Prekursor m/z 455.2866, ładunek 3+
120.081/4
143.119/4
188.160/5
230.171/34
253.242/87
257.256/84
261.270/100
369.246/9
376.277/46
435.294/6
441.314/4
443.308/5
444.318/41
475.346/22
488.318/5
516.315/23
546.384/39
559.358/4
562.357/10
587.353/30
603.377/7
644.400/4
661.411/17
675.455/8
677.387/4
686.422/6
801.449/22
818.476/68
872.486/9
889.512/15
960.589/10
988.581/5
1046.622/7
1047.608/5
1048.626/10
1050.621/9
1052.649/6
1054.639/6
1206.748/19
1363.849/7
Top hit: [TMT6plex]-RFAVDAVK[TMT6plex] (99%)
Monoisotopic mass: 1362.8389 Da; Precursor mass error: -0.7 ppm; Matched intensity: 44%; Bonds covered: 4 of 7; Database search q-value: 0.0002; Protein: Transaldolase (MGAL_10B014335, A0A8B6FQW6); Organism: Mytilus galloprovincialis; Order not shown by the fragments: R1-V4
Explained peaks:
- 120.081: imm. F
- 230.171: cleaved tag
- 376.277: y1+
- 475.346: y2+
- 516.315: b2-NH3+
- 546.384: y3+
- 587.353: b3-NH3+
- 661.411: y4+
- 686.422: b4-NH3+
- 801.449: b5-NH3+
- 818.476: b5+
- 872.486: b6-NH3+
- 889.512: b6+
- 960.589: a7+
- 988.581: b7+
- 1363.849: precursor+

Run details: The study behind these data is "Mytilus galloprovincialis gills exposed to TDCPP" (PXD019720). The sample analysed here came from Mytilus galloprovincialis. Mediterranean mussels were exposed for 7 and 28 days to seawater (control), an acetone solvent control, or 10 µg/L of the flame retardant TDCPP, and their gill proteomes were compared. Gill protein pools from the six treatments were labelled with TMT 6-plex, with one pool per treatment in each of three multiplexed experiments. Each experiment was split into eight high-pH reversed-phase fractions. Cleaved with trypsin. Run on LTQ Orbitrap Elite.